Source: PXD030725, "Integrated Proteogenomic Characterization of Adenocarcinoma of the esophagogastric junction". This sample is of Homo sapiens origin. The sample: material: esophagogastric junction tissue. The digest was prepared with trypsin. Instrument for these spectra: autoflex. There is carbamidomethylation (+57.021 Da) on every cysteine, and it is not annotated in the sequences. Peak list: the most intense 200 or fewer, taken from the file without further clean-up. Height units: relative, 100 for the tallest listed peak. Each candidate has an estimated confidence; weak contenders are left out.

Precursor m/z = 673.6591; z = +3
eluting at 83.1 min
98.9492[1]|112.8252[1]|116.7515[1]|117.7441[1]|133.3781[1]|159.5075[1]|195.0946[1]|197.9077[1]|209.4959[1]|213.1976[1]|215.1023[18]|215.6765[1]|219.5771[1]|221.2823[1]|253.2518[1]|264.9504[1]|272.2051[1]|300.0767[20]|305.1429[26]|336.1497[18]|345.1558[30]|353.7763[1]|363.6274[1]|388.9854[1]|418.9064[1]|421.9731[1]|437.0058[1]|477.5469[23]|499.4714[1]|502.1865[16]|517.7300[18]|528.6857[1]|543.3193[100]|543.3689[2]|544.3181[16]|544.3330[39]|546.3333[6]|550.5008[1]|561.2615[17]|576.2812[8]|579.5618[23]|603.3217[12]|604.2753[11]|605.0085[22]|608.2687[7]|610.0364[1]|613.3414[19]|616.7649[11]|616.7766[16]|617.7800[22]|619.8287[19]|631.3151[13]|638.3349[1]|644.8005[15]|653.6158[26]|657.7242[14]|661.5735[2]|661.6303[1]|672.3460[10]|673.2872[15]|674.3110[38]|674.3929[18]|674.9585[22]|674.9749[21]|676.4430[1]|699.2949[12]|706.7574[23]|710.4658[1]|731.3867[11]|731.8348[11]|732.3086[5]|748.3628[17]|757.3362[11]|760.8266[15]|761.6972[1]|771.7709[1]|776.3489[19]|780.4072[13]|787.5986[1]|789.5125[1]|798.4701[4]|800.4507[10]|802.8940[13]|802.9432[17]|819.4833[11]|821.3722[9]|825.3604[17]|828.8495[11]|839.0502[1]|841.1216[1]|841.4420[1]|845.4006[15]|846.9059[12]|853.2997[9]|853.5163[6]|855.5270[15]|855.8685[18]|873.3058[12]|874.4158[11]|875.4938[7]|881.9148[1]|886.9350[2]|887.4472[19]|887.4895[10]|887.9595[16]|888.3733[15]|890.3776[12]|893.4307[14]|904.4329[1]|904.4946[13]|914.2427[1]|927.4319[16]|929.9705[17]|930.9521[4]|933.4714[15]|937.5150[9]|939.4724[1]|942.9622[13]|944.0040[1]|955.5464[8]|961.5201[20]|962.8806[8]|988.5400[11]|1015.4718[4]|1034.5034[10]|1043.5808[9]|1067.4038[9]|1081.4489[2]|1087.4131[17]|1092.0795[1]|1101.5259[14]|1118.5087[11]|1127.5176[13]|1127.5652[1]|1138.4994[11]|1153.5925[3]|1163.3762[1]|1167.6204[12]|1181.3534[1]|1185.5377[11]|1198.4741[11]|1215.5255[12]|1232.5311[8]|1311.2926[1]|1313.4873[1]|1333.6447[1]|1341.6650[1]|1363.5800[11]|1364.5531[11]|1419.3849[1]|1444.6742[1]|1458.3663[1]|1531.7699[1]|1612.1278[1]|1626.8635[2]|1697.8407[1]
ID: NMVDYHLIMDMIPAISR
Confidence in the match: good
Theoretical neutral mass: 2017.9788 Da; Precursor error: -11.5 ppm; Share of listed intensity explained: 14%; Cleavages seen: 6 of 16; Protein's organism: Homo sapiens
Assignments: 543.3193 y5+, 345.1558 b3+, 887.4472 y15++, 544.3181 y5+ M+1, 616.7766 b10++, 780.4072 y13++, 1363.5800 b11+, 1232.5311 b10+